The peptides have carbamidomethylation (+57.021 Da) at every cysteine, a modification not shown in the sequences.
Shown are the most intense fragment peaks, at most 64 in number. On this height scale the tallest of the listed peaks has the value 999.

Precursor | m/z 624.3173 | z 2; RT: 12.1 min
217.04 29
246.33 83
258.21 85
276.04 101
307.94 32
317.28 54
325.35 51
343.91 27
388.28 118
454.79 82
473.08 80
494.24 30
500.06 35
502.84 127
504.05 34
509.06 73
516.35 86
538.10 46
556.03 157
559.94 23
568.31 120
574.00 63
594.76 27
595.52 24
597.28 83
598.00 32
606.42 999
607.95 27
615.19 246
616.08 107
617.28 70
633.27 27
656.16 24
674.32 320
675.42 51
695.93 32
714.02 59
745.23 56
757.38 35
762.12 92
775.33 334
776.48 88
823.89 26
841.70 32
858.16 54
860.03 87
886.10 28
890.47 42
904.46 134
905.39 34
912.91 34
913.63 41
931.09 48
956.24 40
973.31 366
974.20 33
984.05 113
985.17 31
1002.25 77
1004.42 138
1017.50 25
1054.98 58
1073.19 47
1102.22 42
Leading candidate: ETIETGTQAAAR 99%
Chemical formula: C50H86N16O21
Calculated monoisotopic mass: 1246.6153 Da
Precursor error: +3.8 ppm
Bonds covered: 9 of 11
Source protein: Dihydroorotase (pyrC, A0A2T5IL28)
Position in protein: 73-84
Species: Trichococcus patagoniensis
Neutral mass: 1246.620 Da
Ions assigned: y2 246.33; y3 317.28; y4 388.28; b4 473.08; y5 516.35; b5-18 556.03; y11^2 559.94; prec-18^2 615.19; y7 674.32; y7 iso1 675.42; y8-18 757.38; y8 775.33; y8 iso1 776.48; y9 904.46; y9 iso1 905.39; y10 1017.50

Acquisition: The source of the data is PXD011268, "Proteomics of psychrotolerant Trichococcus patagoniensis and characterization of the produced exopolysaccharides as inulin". Source organism: Trichococcus patagoniensis. Experimental condition: strain: DSM 18806T; material: cells; treatment: growth at 0 °C; extract: French press lysate, in-gel tryptic digest; fraction: gel slice c. Cleavage enzyme: trypsin. Peptides were fragmented with CID and the spectra were recorded on LTQ Orbitrap. Fragment m/z values are accurate only to about 0.5.